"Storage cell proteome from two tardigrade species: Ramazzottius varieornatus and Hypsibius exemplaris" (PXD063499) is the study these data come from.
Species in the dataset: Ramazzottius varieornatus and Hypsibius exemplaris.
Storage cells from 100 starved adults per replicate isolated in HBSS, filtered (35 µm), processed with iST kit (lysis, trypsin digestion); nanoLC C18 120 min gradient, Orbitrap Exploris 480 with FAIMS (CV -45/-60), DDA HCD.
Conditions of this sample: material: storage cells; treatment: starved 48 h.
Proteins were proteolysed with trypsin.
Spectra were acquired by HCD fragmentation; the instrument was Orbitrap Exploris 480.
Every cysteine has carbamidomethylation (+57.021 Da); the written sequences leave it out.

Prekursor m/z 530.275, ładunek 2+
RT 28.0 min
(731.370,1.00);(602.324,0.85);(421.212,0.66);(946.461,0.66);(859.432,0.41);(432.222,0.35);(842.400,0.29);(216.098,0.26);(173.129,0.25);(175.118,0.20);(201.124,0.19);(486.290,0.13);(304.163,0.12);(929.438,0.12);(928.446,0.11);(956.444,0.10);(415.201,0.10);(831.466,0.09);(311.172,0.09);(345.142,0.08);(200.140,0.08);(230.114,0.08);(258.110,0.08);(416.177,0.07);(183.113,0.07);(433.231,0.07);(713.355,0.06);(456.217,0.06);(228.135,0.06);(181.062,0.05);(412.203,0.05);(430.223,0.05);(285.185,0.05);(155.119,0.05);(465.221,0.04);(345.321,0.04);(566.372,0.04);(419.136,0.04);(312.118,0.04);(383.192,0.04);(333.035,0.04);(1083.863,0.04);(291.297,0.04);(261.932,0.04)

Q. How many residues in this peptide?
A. Number of residues: 9.

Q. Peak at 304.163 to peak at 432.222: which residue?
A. The separation is 128.059, consistent with glutamine (Q) at residue mass 128.059.

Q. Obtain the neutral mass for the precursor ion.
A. Neutral mass = 2 × (m/z − 1.00728) = 1058.535 Da.

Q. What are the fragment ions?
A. 173.129 (a2), 175.118 (y1), 183.113 (b2-H2O), 200.140 (internal VQ-CO), 201.124 (b2), 216.098 (internal SQ), 228.135 (internal VQ), 230.114 (internal QE-CO), 258.110 (internal QE), 304.163 (y2), 311.172 (b3-H2O), 345.142 (internal SQE), 416.177 (internal SQEA), 421.212 (y7-H2O++), 432.222 (y3), 465.221 (y8-NH3++), 602.324 (y5), 713.355 (y6-H2O), 731.370 (y6), 842.400 (y7-NH3), 859.432 (y7), 928.446 (y8-H2O), 929.438 (y8-NH3), 946.461 (y8)

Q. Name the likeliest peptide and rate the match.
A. {"LSQEAVQER": "99%"}

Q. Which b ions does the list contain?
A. b2.

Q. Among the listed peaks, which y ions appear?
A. y1, y2, y3, y5, y6, y7 and y8.

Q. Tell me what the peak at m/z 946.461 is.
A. m/z 946.461, ion y8, the last 8 residues (SQEAVQER), charge 1+.